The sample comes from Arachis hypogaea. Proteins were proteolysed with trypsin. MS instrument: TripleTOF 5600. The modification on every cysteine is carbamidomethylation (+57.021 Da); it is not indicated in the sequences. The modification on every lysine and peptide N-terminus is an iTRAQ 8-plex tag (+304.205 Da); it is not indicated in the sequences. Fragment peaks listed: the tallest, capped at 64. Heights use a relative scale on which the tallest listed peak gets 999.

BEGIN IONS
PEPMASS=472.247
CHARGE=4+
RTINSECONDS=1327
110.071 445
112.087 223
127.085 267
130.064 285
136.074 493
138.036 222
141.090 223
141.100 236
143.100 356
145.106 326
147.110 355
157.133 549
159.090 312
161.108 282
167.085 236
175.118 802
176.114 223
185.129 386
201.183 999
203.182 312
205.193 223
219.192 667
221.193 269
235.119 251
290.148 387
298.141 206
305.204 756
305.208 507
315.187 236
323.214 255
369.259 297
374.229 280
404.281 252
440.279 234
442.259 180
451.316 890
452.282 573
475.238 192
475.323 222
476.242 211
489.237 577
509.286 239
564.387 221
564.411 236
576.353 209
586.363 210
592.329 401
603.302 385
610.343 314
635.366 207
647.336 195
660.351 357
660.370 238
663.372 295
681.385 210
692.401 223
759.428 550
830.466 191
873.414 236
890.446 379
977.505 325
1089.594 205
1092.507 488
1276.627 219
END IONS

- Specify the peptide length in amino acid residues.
  14 residues.

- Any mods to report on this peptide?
  Nope.

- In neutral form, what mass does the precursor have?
  Take the m/z, subtract 1.00728, multiply what remains by 4, and you get 1884.959 Da.

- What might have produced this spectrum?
  FGTALDSPEAFRDR (confidence 0.99)

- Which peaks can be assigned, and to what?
  112.087: imm R-NH3
175.118: y1
290.148: y2
298.141: internal-PEA
452.282: b1
489.237: y8²⁺
592.329: b3-H2O
603.302: y10²⁺
610.343: b3
647.336: y5-NH3
663.372: b4-H2O
681.385: b4
873.414: y7-NH3
890.446: y7
1092.507: y9
1276.627: y11

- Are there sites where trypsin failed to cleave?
  Cleavage was missed after R12, for a total of 1.

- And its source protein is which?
  HpcH/HpaI aldolase/citrate lyase domain-containing protein (Ahy_B06g085662, A0A444YV87), residues 215 to 228; number of other genes with the same peptide: 1.

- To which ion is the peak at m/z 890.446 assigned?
  Identity of m/z 890.446: y7 - the last 7 residues (PEAFRDR), charge 1+.